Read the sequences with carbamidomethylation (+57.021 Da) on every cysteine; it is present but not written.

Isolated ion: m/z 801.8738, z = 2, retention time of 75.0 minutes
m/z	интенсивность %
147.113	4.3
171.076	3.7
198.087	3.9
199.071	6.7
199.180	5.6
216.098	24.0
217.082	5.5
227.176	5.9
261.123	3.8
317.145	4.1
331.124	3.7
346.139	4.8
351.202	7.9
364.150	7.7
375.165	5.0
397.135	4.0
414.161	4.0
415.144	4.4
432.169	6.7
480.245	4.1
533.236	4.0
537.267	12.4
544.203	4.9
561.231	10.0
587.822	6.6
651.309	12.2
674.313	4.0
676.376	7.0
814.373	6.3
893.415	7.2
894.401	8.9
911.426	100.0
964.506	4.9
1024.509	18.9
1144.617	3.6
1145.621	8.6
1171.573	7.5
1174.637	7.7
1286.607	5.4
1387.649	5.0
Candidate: TNTDFLPYNGEGFK
P(correct): 99%
PTMs: none | Precursor mass error: -2.0 ppm | Intensity explained: 82% | Organism: Cajanus cajan | Neutral mass: 1601.733 Da
Annotation: {"y1 +K": 147.113, "y3 +GF": 351.202, "y4 +E": 480.245, "y5 +G": 537.267, "y6 +N": 651.309, "y7 +Y": 814.373, "y8 +P": 911.426, "y9 +L": 1024.509, "y10 +F": 1171.573, "y11 +D": 1286.607, "y12 +T": 1387.649, "b2 +TN": 216.098, "b3 +T": 317.145, "b4 +D": 432.169, "y8-H2O": 893.415, "y8-NH3": 894.401, "b2-H2O": 198.087, "b2-NH3": 199.071, "b4-H2O": 414.161, "b4-NH3": 415.144, "b5-H2O": 561.231, "b6-H2O": 674.313, "int. TD": 217.082, "int. PY": 261.123, "int. NTD": 331.124, "int. TDF-H2O": 346.139, "int. TDF": 364.150, "int. PYN": 375.165}

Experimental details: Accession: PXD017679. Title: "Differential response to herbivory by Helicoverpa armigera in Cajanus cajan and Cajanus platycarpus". The sample material stems from Cajanus cajan. Sample details: material: leaf. enzyme=trypsin. Measured on Q Exactive HF.